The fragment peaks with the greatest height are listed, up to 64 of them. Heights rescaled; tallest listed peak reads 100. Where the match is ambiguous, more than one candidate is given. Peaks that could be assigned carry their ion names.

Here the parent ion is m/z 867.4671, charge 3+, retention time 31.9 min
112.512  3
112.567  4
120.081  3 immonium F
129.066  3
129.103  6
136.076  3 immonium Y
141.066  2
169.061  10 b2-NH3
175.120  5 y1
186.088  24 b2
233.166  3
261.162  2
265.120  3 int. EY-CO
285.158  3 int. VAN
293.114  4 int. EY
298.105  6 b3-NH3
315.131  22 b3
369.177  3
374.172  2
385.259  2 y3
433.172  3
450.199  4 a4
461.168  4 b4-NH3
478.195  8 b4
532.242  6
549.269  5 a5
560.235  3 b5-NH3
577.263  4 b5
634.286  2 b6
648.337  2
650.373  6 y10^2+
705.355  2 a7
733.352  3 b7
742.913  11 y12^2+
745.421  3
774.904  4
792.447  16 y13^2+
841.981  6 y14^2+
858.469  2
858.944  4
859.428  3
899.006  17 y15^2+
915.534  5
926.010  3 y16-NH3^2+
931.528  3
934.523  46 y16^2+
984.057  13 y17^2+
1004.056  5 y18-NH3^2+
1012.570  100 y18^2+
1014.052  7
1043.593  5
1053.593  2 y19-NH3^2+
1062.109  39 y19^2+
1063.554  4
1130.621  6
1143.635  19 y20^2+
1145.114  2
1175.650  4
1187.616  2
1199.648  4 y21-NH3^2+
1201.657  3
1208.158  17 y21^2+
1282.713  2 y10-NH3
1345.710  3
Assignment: GQEYVGVANVVGQPFLTHYRPIR
Assignment confidence: secure
Modified residues: none
Precursor error: +5.2 ppm
Intensity explained: 81%
Protein match: Methyl-accepting chemotaxis protein (DVU_2738, Q727W6)
Location: 174-196
Species: Nitratidesulfovibrio vulgaris
Looks chimeric with: LFEGSASGAGLTVEGALR, charge 2, m/z 867.95; its peaks: 261.162 b2, 745.421 y7, 915.534 y9, 1043.593 y11, 1130.621 y12, 1201.657 y13, 1345.710 y15

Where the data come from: Species listed for the study: Nitratidesulfovibrio vulgaris str. Hildenborough and Methanococcus maripaludis S2. Experimental condition: material: whole cells; medium: CCMA medium, anaerobic, 37 °C; time: stationary phase. Protease: trypsin. The instrument in this experiment was Orbitrap Exploris 480; ions were fragmented by HCD.